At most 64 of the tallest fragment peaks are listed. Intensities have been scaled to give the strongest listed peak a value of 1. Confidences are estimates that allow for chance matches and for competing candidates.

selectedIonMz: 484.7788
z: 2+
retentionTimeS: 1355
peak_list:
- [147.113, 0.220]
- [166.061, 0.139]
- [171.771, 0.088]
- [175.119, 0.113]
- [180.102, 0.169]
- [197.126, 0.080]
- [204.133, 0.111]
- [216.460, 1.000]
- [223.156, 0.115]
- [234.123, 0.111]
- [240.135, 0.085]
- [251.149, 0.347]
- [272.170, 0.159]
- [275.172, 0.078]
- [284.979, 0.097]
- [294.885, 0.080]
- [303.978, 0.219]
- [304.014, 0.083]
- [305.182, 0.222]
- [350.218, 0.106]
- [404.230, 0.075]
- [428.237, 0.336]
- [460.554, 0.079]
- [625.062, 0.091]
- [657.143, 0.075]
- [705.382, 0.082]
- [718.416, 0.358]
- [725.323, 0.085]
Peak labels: 147.113 y1 +K, 204.133 y2 +G, 305.182 y3 +T, 718.416 y7, 428.237 y8 2+ +H, 251.149 b2 +LH, 350.218 b3 +V, 223.156 a2
Suggested sequence: LHVNTVTGK 0.99
Mods: none; Precursor mass error: -2.1 ppm; Explained intensity: 38%; Backbone bonds with an ion: 6 of 8; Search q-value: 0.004; Measured neutral mass: 967.543 Da

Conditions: This one is from Bos taurus. Sample conditions: material: hypothalamic arcuate nucleus. Proteins were cut into peptides with trypsin. For these measurements the instrument was Q Exactive HF and fragmentation was done by HCD.